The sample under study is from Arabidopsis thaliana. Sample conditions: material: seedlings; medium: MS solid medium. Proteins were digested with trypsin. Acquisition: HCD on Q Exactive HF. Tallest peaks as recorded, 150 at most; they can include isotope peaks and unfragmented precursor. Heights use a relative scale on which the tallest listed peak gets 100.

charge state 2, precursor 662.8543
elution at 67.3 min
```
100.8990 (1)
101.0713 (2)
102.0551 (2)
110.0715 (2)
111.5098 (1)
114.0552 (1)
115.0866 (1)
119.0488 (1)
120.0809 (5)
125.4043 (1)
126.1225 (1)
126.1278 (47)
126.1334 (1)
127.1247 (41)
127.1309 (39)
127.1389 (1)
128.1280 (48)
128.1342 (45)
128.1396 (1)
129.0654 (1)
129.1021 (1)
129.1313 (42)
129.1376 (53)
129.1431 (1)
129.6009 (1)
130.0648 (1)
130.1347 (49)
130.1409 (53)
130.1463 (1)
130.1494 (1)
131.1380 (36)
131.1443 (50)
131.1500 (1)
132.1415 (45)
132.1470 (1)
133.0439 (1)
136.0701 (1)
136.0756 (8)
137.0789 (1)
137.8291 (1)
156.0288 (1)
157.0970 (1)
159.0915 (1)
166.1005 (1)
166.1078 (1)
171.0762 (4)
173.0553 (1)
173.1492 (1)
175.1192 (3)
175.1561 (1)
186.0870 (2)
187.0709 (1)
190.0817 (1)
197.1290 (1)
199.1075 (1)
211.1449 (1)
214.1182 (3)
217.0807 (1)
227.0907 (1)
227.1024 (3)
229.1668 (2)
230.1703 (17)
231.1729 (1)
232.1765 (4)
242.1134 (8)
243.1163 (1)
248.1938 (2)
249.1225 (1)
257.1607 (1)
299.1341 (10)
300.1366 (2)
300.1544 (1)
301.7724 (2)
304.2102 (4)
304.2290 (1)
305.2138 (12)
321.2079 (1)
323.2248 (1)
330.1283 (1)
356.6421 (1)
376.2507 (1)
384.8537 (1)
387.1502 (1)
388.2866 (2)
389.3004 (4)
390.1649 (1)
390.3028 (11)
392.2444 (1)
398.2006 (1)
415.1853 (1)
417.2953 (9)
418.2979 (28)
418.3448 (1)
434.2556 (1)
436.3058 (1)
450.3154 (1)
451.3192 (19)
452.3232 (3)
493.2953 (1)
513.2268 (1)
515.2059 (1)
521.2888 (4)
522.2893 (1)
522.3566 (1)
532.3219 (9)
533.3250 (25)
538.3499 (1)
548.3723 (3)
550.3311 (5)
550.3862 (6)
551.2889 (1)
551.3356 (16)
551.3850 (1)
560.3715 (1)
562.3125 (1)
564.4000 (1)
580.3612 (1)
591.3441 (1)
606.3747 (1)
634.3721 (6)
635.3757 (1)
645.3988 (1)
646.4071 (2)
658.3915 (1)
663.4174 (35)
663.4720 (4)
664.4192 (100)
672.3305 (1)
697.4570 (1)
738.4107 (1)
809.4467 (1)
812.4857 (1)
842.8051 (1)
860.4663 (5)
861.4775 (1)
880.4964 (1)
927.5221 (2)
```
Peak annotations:
129.1376	reporter
130.1409	reporter
131.1443	reporter
130.1347	reporter
128.1280	reporter
126.1278	reporter
128.1342	reporter
132.1415	reporter
129.1313	reporter
127.1247	reporter
127.1309	reporter
131.1380	reporter
451.3192	y1
305.2138	cleaved tag
299.1341	b4
242.1134	b3
550.3862	y2
120.0809	imm(F)
171.0762	b2
452.3232	y1+i
214.1182	a3
927.5221	y5
186.0870	int. GAG
300.1366	b4+i
697.4570	y3
398.2006	b5
387.1502	int. GVDD
126.1225	reporter
812.4857	y4
126.1334	reporter
129.1431	reporter
130.1463	reporter
128.1396	reporter
114.0552	b1
131.1500	reporter
127.1389	reporter
513.2268	b6
132.1470	reporter
243.1163	b3+i
551.3850	y2+i
330.1283	int. VDD
Possible peptides: {"(+42.01)-AGAGVDDFVK(+304.21)": "near certain, 99%"}
PTMs: acetylation on the N-terminus and a TMTpro tag on K10
Calculated monoisotopic mass: 1323.6995 Da
Error: -4.1 ppm
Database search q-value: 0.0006
Stretches of unproven order: none